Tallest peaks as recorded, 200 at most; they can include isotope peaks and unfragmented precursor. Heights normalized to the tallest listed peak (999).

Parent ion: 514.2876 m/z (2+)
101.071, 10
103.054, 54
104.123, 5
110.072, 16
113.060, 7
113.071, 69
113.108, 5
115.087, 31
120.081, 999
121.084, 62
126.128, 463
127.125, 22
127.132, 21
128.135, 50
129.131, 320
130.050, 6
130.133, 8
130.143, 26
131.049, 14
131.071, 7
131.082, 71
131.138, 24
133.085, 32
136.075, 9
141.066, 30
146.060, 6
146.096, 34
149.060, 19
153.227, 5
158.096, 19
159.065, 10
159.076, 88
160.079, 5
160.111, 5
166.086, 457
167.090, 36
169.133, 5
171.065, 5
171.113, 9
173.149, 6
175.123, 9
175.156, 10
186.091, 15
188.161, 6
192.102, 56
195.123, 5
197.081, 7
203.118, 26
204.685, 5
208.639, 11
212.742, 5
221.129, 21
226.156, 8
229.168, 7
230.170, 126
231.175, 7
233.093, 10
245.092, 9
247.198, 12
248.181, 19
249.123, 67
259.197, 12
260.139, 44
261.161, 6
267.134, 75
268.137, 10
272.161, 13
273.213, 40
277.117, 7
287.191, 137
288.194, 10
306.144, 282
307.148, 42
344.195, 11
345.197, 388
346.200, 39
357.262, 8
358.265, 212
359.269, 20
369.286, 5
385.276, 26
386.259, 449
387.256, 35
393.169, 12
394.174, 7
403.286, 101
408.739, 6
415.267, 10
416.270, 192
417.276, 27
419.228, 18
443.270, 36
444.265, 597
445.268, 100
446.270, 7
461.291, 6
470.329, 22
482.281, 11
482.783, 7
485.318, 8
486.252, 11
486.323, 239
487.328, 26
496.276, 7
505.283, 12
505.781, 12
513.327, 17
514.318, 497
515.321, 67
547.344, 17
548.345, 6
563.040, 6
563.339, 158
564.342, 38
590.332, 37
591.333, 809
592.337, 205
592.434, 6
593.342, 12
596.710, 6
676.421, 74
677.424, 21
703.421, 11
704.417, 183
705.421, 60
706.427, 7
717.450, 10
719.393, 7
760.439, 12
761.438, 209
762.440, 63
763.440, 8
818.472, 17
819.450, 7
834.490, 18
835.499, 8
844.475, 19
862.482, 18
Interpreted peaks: 166.086 [y1]; 267.134 [y2]; 345.197 [b1]; 444.265 [b2]; 591.333 [b3]; 704.417 [b4]; 761.438 [b5]; 862.482 [b6]; 249.123 [y2-H2O]; 306.144 [y3-H2O]; 419.228 [y4-H2O]; 844.475 [b6-H2O]; 416.270 [a2]; 563.339 [a3]; 676.421 [a4]; 834.490 [a6]; 505.283 [precursor-H2O^2]; 131.082 [int(GT-CO)]; 141.066 [int(GT-H2O)]; 159.076 [int(GT)]; 171.113 [int(LG)]; 261.161 [int(FL)]; 272.161 [int(LGT)]; 120.081 [F immonium]; 230.170 [tag ion]; 126.128 [reporter ion]; 127.125 [reporter ion]; 127.132 [reporter ion]; 128.135 [reporter ion]; 129.131 [reporter ion]; 130.133 [reporter ion]; 130.143 [reporter ion]; 131.138 [reporter ion]; 121.084 [F immonium 13C]; 160.079 [int(GT) 13C]; 167.090 [y1 13C]; 231.175 [tag ion 13C]; 268.137 [y2 13C]; 307.148 [y3-H2O 13C]; 346.200 [b1 13C]; 417.276 [a2 13C]; 445.268 [b2 13C]; 446.270 [b2 13C2]; 505.781 [precursor-H2O^2 13C]; 564.342 [a3 13C]; 592.337 [b3 13C]; 593.342 [b3 13C2]; 677.424 [a4 13C]; 705.421 [b4 13C]; 706.427 [b4 13C2]; 762.440 [b5 13C]; 763.440 [b5 13C2]; 835.499 [a6 13C]
Candidate sequences:
* (+229.16)-DVFLGTF - 0.99
Chemical formula: C47[13C]4H75N8[15N]O13
Error: +1.7 ppm
Explained intensity: 70%
Cleavages seen: 6 of 6
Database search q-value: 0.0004
From protein: Albumin (ALB, P35747)

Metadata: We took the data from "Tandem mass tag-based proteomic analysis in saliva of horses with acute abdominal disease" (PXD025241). The specimen is from Equus caballus. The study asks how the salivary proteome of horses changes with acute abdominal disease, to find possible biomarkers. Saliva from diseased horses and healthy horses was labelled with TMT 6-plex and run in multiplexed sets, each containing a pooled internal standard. Experimental condition: material: saliva; mixed conditions: acute abdominal disease and healthy horses with pooled internal standard. Enzyme: trypsin. The mass spectrometer used for acquisition was Q Exactive Plus.